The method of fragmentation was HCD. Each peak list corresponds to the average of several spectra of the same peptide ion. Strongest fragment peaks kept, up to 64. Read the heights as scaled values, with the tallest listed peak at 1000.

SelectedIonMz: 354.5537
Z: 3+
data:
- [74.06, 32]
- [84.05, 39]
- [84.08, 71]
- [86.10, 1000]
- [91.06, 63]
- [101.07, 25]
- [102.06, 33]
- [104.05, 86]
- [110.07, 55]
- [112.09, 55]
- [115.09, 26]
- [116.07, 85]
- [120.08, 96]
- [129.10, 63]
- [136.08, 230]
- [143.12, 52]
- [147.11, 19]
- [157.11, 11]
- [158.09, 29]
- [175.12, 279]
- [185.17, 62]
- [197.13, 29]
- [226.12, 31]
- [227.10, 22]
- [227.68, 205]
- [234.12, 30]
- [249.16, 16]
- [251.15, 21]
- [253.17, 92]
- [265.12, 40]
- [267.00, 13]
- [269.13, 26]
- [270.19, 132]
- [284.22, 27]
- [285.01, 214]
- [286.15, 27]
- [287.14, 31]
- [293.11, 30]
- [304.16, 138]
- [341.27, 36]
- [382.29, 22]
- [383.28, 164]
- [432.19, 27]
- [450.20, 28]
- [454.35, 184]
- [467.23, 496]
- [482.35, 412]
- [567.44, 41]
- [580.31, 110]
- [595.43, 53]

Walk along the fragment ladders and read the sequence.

Precursor neutral mass is 1060.639 Da (m/z 354.5537, charge state 3+).

The y-ion series, read from the C-terminus, with a start of 19.018 (water plus a proton):
y1 175.12: +156.10 = R
y2 304.16: +129.04 = E
y3 467.23: +163.07 = Y
y4 580.31: +113.08 = L/I
Interval from the last y ion to the full peptide (MH+): 481.34 = an unresolved gap

b series | from N-terminus | start H+ (1.007):
b2 270.19: +269.18 = perhaps L/I + R (order unknown)
b3 383.28: +113.09 = L/I
b4 482.35: +99.07 = V
b5 595.43: +113.08 = L/I
Last b -> MH+ - H2O (whole peptide): 448.21 = an unresolved gap

Reading, N- to C-terminus: [gap 269.18]LVLYER (unresolved stretches are given as masses). Read L as L or I.

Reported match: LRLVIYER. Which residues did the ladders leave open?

Gap 269.18 -> LR (269.185)
The peptide's calculated mass is 1060.639 Da.

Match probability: 99%
Matched peaks:
- imm. L/I, 86.10
- y3, 467.23
- b4, 482.35
- y1, 175.12
- imm. Y, 136.08
- a4, 454.35
- b3, 383.28
- y2, 304.16
- b2, 270.19
- y4, 580.31
- b2-NH3, 253.17
- imm. R-NH3, 112.09
- b5, 595.43
- a5, 567.44
- int. YE-CO, 265.12
- imm. E-H2O, 84.05
- imm. E, 102.06
- y2-NH3, 287.14
- int. YE, 293.11
- y3++, 234.12
- y1-NH3, 158.09
- y3-NH3, 450.20
- y2-H2O, 286.15
- y1-H2O, 157.11